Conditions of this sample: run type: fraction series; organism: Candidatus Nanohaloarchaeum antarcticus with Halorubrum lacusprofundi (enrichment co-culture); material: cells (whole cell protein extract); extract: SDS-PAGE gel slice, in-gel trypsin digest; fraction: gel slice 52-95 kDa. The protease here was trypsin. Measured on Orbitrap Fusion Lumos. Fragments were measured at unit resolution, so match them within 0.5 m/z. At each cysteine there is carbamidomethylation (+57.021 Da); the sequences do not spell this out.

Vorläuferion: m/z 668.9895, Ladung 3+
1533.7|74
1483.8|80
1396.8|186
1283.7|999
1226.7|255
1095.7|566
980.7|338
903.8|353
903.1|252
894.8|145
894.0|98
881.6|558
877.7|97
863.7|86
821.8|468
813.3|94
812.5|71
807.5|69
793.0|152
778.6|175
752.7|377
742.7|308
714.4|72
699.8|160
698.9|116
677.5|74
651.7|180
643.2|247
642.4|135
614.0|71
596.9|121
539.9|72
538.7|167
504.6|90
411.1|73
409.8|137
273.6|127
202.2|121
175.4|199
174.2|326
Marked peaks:
651.7,y5
752.7,y6
881.6,y7
980.7,y8
1095.7,y9
1226.7,y10
614.0,y10²⁺
409.8,y10³⁺
1283.7,y11
642.4,y11²⁺
1396.8,y12
698.9,y12²⁺
1483.8,y13
742.7,y13²⁺
793.0,y14²⁺
821.8,y15²⁺
903.1,y16²⁺
863.7,y7-H2O
812.5,y15-H2O²⁺
894.0,y16-H2O²⁺
Candidate peptides:
1. SLYGTSLGMDVETLEHPR: very likely, 90%
Modifications: none
Elemental formula: C86H137N23O30S
Calculated mass: 2003.9622 Da
Error: -7.8 ppm
Measured neutral mass: 2003.947 Da
Residues whose order the peaks leave open: S1-L2, L14-R18